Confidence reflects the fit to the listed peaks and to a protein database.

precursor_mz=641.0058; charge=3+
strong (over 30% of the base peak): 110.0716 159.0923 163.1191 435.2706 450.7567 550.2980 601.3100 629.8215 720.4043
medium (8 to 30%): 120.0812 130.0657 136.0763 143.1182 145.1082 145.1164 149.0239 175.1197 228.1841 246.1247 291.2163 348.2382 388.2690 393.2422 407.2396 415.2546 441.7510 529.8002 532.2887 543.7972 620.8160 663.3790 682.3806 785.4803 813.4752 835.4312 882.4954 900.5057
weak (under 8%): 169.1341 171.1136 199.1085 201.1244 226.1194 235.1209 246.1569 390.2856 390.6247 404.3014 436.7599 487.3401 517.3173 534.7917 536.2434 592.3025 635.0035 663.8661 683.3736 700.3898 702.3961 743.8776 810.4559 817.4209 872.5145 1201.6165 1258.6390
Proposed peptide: [iTRAQ4plex]-NRPTSISWDGLDSGK[iTRAQ4plex]
Confidence: almost certain
Also possible: n/a
Modified residues: an iTRAQ 4-plex tag on the N-terminus and an iTRAQ 4-plex tag on K15
Chemical formula: C77[13C]6H133N23[15N]2O27
Error: +0.6 ppm
Share of listed intensity explained: 70%
Cleavages seen: 11 of 14
Source protein: Phosphatidylethanolamine-binding protein 1 (PEBP1, P30086)
Species: Homo sapiens
Neutral mass: 1919.996 Da
Fragment assignments:
  291.2163 y1
  348.2382 y2
  435.2706 y3
  550.2980 y4
  663.3790 y5
  720.4043 y6
  835.4312 y7
  415.2546 b2
  700.3898 b5
  813.4752 b6
  407.2396 b6^2
  900.5057 b7
  450.7567 b7^2
  543.7972 b8^2
  1201.6165 b9
  601.3100 b9^2
  1258.6390 b10
  629.8215 b10^2
  743.8776 b12^2
  532.2887 y4-H2O
  702.3961 y6-H2O
  817.4209 y7-H2O
  682.3806 b5-H2O
  882.4954 b7-H2O
  441.7510 b7-H2O^2
  534.7917 b8-H2O^2
  592.3025 b9-H2O^2
  620.8160 b10-H2O^2
  785.4803 a6
  872.5145 a7
  635.0035 parent-H2O^3
  143.1182 internal GL-CO
  171.1136 internal GL
  199.1085 internal PT
  201.1244 internal SI
  159.0923 imm W
  145.1082 tag ion

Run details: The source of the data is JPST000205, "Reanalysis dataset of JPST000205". Source species: Homo sapiens. The sample: strain: HCT116; material: cells; health: colorectal cancer; itraq mix: metastatic clone (116, 117) vs non-metastatic parent clone (114, 115). Digestion was done with trypsin. Instrument for these spectra: LTQ Orbitrap Velos.